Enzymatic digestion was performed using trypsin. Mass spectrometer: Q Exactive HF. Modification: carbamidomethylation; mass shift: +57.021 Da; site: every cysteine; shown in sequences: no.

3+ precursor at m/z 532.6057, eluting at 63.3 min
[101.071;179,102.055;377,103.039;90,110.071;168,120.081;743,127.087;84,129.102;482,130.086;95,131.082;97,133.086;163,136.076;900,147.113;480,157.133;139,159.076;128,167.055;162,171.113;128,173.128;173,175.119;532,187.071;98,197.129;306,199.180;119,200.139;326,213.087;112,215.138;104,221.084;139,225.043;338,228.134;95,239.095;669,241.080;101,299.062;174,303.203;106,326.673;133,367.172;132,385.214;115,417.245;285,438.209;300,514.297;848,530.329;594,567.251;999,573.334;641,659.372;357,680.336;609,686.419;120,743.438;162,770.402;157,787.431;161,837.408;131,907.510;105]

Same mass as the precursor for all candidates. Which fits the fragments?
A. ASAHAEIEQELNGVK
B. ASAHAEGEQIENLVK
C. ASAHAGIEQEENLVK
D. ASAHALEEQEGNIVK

ASAHAEIEQELNGVK, labeled A.

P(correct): 99%
Peak annotations: Imm-Q 101.071 | Imm-E 102.055 | Imm-H 110.071 | y1-H2O+ 129.102 | y1-NH3+ 130.086 | a2+ 131.082 | y1+ 147.113 | b2+ 159.076 | y3+ 303.203 | b4+ 367.172 | y7-H2O++ 385.214 | y4+ 417.245 | b5+ 438.209 | y5+ 530.329 | b6+ 567.251 | y6+ 659.372 | b7+ 680.336 | y7-NH3+ 770.402 | y7+ 787.431